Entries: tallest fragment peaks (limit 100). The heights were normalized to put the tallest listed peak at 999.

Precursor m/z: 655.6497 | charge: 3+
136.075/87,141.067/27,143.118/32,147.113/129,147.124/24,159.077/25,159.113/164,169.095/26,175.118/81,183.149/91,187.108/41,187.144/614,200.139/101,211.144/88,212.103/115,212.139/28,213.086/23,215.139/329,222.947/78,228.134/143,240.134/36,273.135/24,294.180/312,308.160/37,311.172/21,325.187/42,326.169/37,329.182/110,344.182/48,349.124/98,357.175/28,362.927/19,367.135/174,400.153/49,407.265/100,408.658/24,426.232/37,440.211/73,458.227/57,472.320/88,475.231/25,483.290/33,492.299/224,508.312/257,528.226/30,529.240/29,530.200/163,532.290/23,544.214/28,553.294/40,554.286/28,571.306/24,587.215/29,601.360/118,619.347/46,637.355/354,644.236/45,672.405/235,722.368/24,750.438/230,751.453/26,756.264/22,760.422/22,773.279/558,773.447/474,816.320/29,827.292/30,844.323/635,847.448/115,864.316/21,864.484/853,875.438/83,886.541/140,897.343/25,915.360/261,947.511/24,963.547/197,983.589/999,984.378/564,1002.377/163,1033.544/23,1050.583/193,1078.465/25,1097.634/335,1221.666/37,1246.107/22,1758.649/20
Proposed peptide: NDHYGGEAASVNLETLFK
Certainty: 99%
Close rivals: none close
Mods: none
Formula: C86H129N23O30
Bond coverage: 15 of 17
Species: Verticillium dahliae
Identified fragments: 864.484 [y7+]; 844.323 [b8+]; 187.144 [int(TL-CO)]; 984.378 [b10-H2O+]; 773.279 [b7+]; 637.355 [y5+]; 215.139 [int(TL)]; 294.180 [y2+]; 915.360 [b9+]; 508.312 [y4+]; 750.438 [y6+]; 963.547 [y8+]; 1050.583 [y9+]; 367.135 [b3+]; 159.113 [int(SV-CO)]; 530.200 [b4+]; 1002.377 [b10+]; 228.134 [int(NL)]; 147.113 [y1+]; 847.448 [y7-NH3+]; 329.182 [int(AASV)]; 200.139 [int(NL-CO)]; 407.265 [y3+]; 349.124 [b3-H2O+]; 136.075 [Y immonium]; 458.227 [int(NLET)]; 344.182 [int(LET)]; 619.347 [y5-H2O+]; 644.236 [b6+]; 187.108 [int(SV)]; 326.169 [int(LET-H2O)]; 827.292 [b8-NH3+]; 587.215 [b5+]; 357.175 [int(NLE)]; 141.067 [int(AS-H2O)]; 169.095 [int(SV-H2O)]; 897.343 [b9-H2O+]; 159.077 [int(AS)]; 1033.544 [y9-NH3+]; 756.264 [b7-NH3+]

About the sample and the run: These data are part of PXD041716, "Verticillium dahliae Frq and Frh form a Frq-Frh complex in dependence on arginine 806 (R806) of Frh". The sample derives from Verticillium dahliae JR2. The sample: strain: JR2; material: mycelium; medium: simulated xylem medium; time: 2 days; extract: GFP pull-down eluate. The protein sample was treated with trypsin for digestion. Measurements were performed with Q Exactive HF as the instrument. Peaks come from MaxQuant's processed lists, in which most multiply charged fragments are given as 1+.